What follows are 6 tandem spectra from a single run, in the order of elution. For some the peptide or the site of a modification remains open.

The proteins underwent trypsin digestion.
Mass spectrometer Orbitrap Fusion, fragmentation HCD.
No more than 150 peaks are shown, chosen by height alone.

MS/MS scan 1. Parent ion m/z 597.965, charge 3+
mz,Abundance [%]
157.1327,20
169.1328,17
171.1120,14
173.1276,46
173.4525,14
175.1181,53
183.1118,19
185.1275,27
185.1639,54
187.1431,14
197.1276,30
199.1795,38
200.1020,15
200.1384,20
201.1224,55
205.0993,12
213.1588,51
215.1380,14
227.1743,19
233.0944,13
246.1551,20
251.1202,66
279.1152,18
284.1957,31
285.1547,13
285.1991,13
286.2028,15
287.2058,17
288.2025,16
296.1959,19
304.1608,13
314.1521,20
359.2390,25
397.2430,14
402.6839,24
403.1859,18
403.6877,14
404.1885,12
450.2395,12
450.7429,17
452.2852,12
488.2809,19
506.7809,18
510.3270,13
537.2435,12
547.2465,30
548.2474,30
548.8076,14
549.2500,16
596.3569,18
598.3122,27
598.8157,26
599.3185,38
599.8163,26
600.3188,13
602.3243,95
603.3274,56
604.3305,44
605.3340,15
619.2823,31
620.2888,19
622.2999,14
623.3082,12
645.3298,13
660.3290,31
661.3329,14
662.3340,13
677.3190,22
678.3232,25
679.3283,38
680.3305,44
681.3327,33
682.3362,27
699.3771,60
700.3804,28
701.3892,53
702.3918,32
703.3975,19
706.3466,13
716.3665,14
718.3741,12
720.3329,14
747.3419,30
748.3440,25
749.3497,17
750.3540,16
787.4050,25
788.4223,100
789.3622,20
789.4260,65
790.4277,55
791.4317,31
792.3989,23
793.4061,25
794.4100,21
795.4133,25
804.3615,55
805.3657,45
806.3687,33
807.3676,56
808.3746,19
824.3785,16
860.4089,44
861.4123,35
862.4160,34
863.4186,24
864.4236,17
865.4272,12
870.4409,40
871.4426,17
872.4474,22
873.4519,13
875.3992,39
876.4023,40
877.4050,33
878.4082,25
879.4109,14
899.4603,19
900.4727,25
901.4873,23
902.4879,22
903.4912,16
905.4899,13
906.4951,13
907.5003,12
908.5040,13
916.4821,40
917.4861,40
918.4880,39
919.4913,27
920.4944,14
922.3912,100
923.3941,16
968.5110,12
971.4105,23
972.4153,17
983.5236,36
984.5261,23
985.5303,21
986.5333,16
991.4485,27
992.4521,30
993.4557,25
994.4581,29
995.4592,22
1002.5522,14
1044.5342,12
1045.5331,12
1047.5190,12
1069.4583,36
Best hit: DRFEAQGAQSVNEALR with an M+1 precursor
Certainty: 99%
Intensity explained: 36%; Cleavages seen: 12 of 15; Residues whose order the peaks leave open: D1-E4
Interpreted peaks: 175.1181 [y1]; 288.2025 [y2]; 359.2390 [y3]; 402.6839 [b7^2]; 403.1859 [b7^2 iso1]; 403.6877 [b7^2 iso2]; 404.1885 [b7^2 iso3]; 488.2809 [y4]; 548.2474 [b4]; 549.2500 [b4 iso1]; 602.3243 [y5]; 603.3274 [y5 iso1]; 604.3305 [y5 iso2]; 605.3340 [y5 iso3]; 619.2823 [b5]; 620.2888 [b5 iso1]; 678.3232 [y13-NH3^2]; 701.3892 [y6]; 702.3918 [y6 iso1]; 703.3975 [y6 iso2]; 747.3419 [b6]; 748.3440 [b6 iso1]; 749.3497 [b6 iso2]; 750.3540 [b6 iso3]; 788.4223 [y7]; 789.4260 [y7 iso1]; 790.4277 [y7 iso2]; 791.4317 [y7 iso3]; 804.3615 [b7]; 805.3657 [b7 iso1]; 806.3687 [b7 iso2]; 875.3992 [b8]; 876.4023 [b8 iso1]; 877.4050 [b8 iso2]; 878.4082 [b8 iso3]; 899.4603 [y8-NH3]; 916.4821 [y8]; 917.4861 [y8 iso1]; 918.4880 [y8 iso2]; 919.4913 [y8 iso3]; 1044.5342 [y10]; 1045.5331 [y10 iso1]

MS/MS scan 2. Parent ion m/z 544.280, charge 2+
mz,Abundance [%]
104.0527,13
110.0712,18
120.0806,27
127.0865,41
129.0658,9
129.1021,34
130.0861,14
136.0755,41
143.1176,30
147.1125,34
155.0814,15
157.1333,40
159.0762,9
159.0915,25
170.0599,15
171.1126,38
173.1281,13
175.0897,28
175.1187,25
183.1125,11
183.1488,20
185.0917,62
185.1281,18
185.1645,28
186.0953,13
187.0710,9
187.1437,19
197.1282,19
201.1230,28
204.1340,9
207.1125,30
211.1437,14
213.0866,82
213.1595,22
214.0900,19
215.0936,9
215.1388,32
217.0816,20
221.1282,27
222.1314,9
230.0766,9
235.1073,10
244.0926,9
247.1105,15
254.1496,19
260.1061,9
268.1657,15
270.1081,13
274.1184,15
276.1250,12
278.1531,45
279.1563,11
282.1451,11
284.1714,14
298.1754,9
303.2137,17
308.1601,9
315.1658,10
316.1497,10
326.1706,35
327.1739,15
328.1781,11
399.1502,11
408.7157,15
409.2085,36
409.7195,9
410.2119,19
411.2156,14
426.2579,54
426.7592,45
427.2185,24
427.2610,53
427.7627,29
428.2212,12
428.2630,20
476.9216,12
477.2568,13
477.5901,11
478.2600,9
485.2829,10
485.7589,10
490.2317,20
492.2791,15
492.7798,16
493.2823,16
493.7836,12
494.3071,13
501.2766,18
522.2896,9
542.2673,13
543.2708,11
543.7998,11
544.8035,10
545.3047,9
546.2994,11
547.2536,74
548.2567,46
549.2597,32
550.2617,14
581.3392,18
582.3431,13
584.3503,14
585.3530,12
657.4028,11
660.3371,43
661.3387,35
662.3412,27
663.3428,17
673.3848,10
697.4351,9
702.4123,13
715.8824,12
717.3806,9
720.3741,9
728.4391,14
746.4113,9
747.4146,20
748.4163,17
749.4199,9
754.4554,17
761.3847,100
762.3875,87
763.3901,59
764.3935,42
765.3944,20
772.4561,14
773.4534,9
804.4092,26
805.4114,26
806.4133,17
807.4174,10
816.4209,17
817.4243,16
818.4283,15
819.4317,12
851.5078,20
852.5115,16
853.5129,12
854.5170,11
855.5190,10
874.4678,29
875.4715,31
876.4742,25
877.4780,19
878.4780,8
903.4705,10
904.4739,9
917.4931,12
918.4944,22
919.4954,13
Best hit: DPITIGPDMK with an M+1 precursor
Certainty: 99%
Intensity explained: 40%; Cleavages seen: 7 of 9; Residues whose order the peaks leave open: D1-P2, P7-D8
Interpreted peaks: 104.0527 [imm. M]; 129.1021 [y1-H2O]; 130.0861 [y1-NH3]; 147.1125 [y1]; 185.0917 [a2]; 186.0953 [a2 iso1]; 213.0866 [b2]; 214.0900 [b2 iso1]; 268.1657 [internal-IGP]; 270.1081 [internal-GPD]; 278.1531 [y2]; 279.1563 [y2 iso1]; 298.1754 [a3]; 308.1601 [b3-H2O]; 326.1706 [b3]; 327.1739 [b3 iso1]; 409.2085 [b4-H2O]; 410.2119 [b4-H2O iso1]; 427.2185 [b4]; 428.2212 [b4 iso1]; 477.2568 [y9-H2O^2]; 490.2317 [y4]; 522.2896 [b5-H2O]; 547.2536 [y5]; 548.2567 [y5 iso1]; 549.2597 [y5 iso2]; 550.2617 [y5 iso3]; 660.3371 [y6]; 661.3387 [y6 iso1]; 662.3412 [y6 iso2]; 663.3428 [y6 iso3]; 761.3847 [y7]; 762.3875 [y7 iso1]; 763.3901 [y7 iso2]; 764.3935 [y7 iso3]; 874.4678 [y8]; 875.4715 [y8 iso1]; 876.4742 [y8 iso2]; 877.4780 [y8 iso3]

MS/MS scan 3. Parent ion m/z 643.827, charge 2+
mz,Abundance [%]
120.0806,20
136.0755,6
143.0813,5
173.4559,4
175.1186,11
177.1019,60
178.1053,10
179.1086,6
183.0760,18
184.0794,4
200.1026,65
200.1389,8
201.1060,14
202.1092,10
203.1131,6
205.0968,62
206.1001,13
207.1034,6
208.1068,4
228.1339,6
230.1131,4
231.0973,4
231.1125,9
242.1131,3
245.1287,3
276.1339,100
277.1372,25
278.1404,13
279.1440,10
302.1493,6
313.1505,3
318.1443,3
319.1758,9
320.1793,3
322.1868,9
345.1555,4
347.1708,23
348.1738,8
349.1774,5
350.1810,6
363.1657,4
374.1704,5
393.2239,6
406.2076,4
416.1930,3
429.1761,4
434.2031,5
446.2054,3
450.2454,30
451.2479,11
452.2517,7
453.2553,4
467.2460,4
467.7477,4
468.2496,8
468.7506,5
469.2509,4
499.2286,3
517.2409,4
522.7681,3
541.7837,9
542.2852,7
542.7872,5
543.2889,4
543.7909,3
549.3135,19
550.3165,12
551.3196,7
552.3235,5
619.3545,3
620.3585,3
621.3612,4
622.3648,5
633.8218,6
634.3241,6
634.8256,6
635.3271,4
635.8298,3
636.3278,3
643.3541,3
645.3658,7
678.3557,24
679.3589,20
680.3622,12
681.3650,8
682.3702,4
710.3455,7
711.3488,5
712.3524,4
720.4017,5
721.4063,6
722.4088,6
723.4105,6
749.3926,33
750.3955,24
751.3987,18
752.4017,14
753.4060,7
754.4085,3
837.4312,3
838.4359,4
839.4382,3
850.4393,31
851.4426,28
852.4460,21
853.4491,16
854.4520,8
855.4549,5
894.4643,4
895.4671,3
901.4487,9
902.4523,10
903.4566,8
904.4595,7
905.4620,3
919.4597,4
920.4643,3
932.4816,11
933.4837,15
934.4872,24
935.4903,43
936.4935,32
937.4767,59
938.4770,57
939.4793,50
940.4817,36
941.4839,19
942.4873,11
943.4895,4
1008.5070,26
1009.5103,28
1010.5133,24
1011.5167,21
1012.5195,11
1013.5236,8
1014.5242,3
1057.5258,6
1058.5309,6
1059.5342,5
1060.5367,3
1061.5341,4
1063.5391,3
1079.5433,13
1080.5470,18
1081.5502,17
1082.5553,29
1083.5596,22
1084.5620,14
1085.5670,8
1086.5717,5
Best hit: not identified

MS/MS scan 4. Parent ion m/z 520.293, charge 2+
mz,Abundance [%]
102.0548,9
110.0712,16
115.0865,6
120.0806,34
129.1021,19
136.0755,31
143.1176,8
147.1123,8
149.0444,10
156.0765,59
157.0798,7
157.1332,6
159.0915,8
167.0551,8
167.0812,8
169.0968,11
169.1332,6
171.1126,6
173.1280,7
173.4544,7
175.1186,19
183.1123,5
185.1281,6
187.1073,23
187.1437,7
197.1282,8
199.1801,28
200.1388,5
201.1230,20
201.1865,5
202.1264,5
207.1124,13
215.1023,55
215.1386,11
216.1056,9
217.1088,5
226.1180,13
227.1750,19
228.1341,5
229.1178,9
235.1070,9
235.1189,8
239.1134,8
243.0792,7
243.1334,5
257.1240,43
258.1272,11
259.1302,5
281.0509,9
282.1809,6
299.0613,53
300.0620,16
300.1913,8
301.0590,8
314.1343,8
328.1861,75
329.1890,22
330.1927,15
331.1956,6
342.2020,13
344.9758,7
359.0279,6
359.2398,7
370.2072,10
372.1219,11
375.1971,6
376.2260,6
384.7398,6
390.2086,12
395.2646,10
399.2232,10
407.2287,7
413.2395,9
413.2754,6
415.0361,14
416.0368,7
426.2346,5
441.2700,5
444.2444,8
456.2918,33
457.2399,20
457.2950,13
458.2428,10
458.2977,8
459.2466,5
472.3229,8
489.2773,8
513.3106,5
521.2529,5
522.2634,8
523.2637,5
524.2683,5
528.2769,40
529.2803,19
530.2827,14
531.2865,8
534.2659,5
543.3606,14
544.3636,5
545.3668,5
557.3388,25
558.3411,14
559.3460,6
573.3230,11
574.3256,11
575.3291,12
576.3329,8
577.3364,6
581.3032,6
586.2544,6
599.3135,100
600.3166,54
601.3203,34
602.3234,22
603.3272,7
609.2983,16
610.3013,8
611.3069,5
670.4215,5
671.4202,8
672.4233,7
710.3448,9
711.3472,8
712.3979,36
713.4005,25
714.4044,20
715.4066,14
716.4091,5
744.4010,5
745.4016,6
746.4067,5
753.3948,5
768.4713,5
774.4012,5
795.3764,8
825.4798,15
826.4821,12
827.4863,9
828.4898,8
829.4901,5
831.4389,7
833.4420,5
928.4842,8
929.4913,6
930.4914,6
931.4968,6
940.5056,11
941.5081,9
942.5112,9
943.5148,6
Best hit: VDLLAASLTH
Certainty: 99%
Intensity explained: 45%; Cleavages seen: 9 of 9; Residues whose order the peaks leave open: none
Interpreted peaks: 110.0712 [imm. H]; 156.0765 [y1]; 157.0798 [y1 iso1]; 187.1073 [a2]; 215.1023 [b2]; 216.1056 [b2 iso1]; 239.1134 [y2-H2O]; 257.1240 [y2]; 258.1272 [y2 iso1]; 300.1913 [a3]; 328.1861 [b3]; 329.1890 [b3 iso1]; 342.2020 [internal-DLL]; 370.2072 [y3]; 413.2395 [internal-DLLA]; 413.2754 [a4]; 441.2700 [b4]; 457.2399 [y4]; 458.2428 [y4 iso1]; 459.2466 [y4 iso2]; 528.2769 [y5]; 529.2803 [y5 iso1]; 581.3032 [y6-H2O]; 599.3135 [y6]; 600.3166 [y6 iso1]; 601.3203 [y6 iso2]; 602.3234 [y6 iso3]; 712.3979 [y7]; 713.4005 [y7 iso1]; 714.4044 [y7 iso2]; 715.4066 [y7 iso3]; 825.4798 [y8]; 826.4821 [y8 iso1]; 827.4863 [y8 iso2]; 828.4898 [y8 iso3]; 940.5056 [y9]; 941.5081 [y9 iso1]; 942.5112 [y9 iso2]; 943.5148 [y9 iso3]

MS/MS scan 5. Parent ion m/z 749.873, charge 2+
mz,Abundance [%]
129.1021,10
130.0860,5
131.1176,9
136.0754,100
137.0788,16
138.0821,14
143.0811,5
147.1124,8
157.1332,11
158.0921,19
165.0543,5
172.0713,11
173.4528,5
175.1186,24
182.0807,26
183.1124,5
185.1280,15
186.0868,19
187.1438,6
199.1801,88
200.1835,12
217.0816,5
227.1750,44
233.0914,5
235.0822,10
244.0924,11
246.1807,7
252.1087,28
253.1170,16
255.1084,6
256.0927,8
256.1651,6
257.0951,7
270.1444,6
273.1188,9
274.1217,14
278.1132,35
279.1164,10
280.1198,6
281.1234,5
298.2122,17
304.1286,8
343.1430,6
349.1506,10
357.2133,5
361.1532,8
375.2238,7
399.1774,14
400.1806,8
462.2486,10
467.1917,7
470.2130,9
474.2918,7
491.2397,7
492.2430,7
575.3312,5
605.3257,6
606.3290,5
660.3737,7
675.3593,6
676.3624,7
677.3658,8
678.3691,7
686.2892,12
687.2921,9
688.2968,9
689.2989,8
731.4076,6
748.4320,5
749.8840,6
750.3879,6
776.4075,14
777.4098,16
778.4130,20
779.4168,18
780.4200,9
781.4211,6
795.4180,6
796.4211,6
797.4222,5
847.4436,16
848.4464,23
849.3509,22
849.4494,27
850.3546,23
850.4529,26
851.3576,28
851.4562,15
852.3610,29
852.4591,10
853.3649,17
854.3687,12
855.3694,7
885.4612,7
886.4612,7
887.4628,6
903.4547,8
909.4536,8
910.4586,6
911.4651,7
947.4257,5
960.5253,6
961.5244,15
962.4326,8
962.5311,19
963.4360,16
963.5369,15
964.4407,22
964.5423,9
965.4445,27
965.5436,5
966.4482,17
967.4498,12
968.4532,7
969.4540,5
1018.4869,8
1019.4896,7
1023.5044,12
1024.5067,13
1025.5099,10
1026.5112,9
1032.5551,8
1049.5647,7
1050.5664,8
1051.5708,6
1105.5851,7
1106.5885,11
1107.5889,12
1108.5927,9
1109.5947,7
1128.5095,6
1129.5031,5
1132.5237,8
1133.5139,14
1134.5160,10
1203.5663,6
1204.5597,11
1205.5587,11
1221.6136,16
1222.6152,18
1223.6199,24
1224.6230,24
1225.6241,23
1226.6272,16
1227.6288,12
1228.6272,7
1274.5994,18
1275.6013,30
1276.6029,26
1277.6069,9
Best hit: IC[Carbamidomethyl]SLNNGYLGMVR with an M+2 precursor
Certainty: 95%
Intensity explained: 19%; Cleavages seen: 8 of 12; Residues whose order the peaks leave open: I1-C2, G7-Y8, G10-V12
Interpreted peaks: 136.0754 [imm. Y]; 137.0788 [imm. Y iso1]; 158.0921 [y1-NH3]; 175.1186 [y1]; 274.1217 [b2]; 343.1430 [b3-H2O]; 361.1532 [b3]; 462.2486 [y4]; 575.3312 [y5]; 795.4180 [y7]; 796.4211 [y7 iso1]; 797.4222 [y7 iso2]; 909.4536 [y8]; 910.4586 [y8 iso1]; 911.4651 [y8 iso2]; 1023.5044 [y9]; 1024.5067 [y9 iso1]; 1025.5099 [y9 iso2]; 1026.5112 [y9 iso3]; 1223.6199 [y11]; 1224.6230 [y11 iso1]; 1225.6241 [y11 iso2]; 1226.6272 [y11 iso3]

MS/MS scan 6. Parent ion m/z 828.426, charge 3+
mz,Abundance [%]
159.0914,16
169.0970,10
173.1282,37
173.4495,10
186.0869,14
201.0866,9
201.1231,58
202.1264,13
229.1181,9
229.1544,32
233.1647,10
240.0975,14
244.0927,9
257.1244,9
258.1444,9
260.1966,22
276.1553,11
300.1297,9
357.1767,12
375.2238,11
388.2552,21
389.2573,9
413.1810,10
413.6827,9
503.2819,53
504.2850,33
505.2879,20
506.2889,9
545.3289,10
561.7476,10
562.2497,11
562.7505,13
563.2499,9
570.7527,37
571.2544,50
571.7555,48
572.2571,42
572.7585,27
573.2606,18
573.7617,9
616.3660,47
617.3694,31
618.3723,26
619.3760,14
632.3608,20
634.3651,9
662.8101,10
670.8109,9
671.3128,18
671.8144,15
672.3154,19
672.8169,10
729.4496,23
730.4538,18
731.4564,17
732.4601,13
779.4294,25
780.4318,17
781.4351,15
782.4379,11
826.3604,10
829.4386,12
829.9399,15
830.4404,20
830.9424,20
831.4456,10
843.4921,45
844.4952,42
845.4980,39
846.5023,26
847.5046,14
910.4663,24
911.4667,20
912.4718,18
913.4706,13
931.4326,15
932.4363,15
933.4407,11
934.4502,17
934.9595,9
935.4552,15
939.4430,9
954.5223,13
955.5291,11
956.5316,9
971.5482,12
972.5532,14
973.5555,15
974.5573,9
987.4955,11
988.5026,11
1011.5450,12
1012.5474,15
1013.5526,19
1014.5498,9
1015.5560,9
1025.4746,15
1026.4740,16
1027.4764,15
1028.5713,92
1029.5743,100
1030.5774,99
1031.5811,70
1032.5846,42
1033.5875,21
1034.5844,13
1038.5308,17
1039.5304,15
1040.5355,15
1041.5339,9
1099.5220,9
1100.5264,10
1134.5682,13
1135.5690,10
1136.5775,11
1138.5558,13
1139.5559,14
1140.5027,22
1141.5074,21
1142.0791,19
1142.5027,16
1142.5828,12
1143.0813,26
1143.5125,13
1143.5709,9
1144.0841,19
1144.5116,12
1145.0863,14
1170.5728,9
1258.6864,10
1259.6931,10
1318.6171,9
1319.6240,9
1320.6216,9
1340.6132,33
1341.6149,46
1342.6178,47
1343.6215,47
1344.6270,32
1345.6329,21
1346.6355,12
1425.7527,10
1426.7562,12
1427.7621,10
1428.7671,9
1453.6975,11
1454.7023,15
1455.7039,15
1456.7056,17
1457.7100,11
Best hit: LSPATAHMTDLSDIGQNLLDQIK with an M+2 precursor
Certainty: 99%
Intensity explained: 51%; Cleavages seen: 12 of 22; Residues whose order the peaks leave open: L1-S2, P3-D10, S12-D13, I22-K23
Interpreted peaks: 173.1282 [a2]; 201.1231 [b2]; 202.1264 [b2 iso1]; 260.1966 [y2]; 300.1297 [internal-GQN]; 357.1767 [internal-LDQ]; 388.2552 [y3]; 389.2573 [y3 iso1]; 503.2819 [y4]; 504.2850 [y4 iso1]; 505.2879 [y4 iso2]; 506.2889 [y4 iso3]; 616.3660 [y5]; 617.3694 [y5 iso1]; 618.3723 [y5 iso2]; 619.3760 [y5 iso3]; 670.8109 [b13^2]; 671.3128 [b13^2 iso1]; 671.8144 [b13^2 iso2]; 672.3154 [b13^2 iso3]; 729.4496 [y6]; 730.4538 [y6 iso1]; 731.4564 [y6 iso2]; 732.4601 [y6 iso3]; 843.4921 [y7]; 844.4952 [y7 iso1]; 845.4980 [y7 iso2]; 846.5023 [y7 iso3]; 954.5223 [y8-NH3]; 955.5291 [y8-NH3 iso1]; 956.5316 [y8-NH3 iso2]; 971.5482 [y8]; 972.5532 [y8 iso1]; 973.5555 [y8 iso2]; 974.5573 [y8 iso3]; 1011.5450 [y9-NH3]; 1012.5474 [y9-NH3 iso1]; 1013.5526 [y9-NH3 iso2]; 1014.5498 [y9-NH3 iso3]; 1025.4746 [b10]; 1026.4740 [b10 iso1]; 1027.4764 [b10 iso2]; 1028.5713 [y9]; 1029.5743 [y9 iso1]; 1030.5774 [y9 iso2]; 1031.5811 [y9 iso3]; 1138.5558 [b11]; 1139.5559 [b11 iso1]; 1340.6132 [b13]; 1341.6149 [b13 iso1]; 1342.6178 [b13 iso2]; 1343.6215 [b13 iso3]; 1453.6975 [b14]; 1454.7023 [b14 iso1]; 1455.7039 [b14 iso2]; 1456.7056 [b14 iso3]